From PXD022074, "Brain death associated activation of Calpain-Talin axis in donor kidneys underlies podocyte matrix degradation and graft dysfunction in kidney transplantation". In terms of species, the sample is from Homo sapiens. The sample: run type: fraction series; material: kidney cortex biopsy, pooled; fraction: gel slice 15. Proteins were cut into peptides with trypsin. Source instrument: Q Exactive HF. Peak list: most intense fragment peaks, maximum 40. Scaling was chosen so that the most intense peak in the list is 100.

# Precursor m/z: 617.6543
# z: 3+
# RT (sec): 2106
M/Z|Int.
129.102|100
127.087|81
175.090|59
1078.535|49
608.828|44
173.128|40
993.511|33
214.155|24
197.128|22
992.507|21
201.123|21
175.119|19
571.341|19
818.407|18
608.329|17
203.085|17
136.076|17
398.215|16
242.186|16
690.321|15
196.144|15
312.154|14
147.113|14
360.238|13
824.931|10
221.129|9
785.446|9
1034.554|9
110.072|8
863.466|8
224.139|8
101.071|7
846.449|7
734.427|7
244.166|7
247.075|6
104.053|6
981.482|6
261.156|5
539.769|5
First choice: AMDTLKIPYKYEHNK, 99%
Molecular formula: C84H131N21O24S
Error: +0.8 ppm
Backbone bonds with an ion: 8 of 14
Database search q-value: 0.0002
From protein: Guanine nucleotide-binding protein G(q) subunit alpha (GNAQ, P50148)
Protein positions: 93-107
Fragment assignments: immonium M at 104.053, immonium H at 110.072, y1-H2O at 129.102, immonium Y at 136.076, y1 at 147.113, a2 at 175.090, b2 at 203.085, y2 at 261.156, y3 at 398.215, y8^2+ at 539.769, y5 at 690.321, y6 at 818.407, y13^2+ at 824.931, y7 at 981.482, y8 at 1078.535